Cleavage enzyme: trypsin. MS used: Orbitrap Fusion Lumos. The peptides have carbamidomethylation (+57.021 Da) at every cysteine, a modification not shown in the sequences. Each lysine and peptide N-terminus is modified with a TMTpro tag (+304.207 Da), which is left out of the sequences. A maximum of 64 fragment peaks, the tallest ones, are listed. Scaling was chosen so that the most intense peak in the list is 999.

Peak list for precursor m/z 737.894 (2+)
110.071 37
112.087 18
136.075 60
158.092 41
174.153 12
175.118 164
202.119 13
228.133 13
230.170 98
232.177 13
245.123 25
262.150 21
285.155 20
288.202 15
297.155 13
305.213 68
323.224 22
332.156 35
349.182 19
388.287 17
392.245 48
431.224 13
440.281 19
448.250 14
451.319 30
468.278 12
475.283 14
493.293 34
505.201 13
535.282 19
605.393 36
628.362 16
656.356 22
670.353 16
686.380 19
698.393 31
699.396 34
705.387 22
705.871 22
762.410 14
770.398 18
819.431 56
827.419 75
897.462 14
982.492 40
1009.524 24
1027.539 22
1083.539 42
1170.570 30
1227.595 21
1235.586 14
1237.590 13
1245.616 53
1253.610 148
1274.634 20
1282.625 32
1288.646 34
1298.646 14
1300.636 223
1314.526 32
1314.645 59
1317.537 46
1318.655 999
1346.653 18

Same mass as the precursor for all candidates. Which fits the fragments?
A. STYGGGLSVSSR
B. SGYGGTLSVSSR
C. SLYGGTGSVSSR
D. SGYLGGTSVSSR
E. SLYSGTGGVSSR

The answer is A.

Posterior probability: 99%
Identified fragments: 175.12 y1; 262.15 y2; 349.18 y3; 448.25 y4; 535.28 y5; 705.39 y7; 762.41 y8; 819.43 y9; 982.49 y10; 1083.54 y11; 392.25 b1; 493.29 b2; 656.36 b3; 770.40 b5; 827.42 b6; 1027.54 b8; 158.09 y1-NH3; 245.12 y2-NH3; 332.16 y3-NH3; 431.22 y4-NH3; 475.28 b2-H2O; 1009.52 b8-H2O; 628.36 a3; 228.13 int GGL; 285.16 int GGGL; 112.09 R-NH3 immonium; 136.08 Y immonium; 305.21 whole tag